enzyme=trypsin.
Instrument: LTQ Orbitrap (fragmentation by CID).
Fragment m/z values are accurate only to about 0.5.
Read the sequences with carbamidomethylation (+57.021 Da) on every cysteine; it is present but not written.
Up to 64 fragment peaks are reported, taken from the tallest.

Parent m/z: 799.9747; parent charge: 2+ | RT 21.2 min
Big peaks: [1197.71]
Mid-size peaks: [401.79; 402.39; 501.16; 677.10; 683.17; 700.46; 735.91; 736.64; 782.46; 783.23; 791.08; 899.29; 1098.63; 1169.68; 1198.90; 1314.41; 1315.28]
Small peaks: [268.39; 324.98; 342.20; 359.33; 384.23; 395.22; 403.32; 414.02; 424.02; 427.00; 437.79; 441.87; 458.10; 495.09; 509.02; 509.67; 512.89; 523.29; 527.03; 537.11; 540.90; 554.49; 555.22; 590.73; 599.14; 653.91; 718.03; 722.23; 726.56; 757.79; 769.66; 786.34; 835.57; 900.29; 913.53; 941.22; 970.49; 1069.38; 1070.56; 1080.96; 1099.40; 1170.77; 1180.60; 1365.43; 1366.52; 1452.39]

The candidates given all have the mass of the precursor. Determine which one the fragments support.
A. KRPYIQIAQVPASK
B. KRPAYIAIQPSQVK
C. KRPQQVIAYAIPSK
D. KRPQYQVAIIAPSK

A

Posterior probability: 0.99
Peaks accounted for:
y4: 402.39
y4 M+1: 403.32
y5: 501.16
y7-NH3 or b12²⁺: 683.17
y7: 700.46
y13²⁺: 735.91
b6: 786.34
precursor-H2O²⁺: 791.08
b7: 899.29
b7 M+1: 900.29
b8: 970.49
a9: 1070.56
b9: 1098.63
a10: 1169.68
b10-NH3: 1180.60
b10: 1197.71
b10 M+1: 1198.90
y12: 1314.41
y12 M+1: 1315.28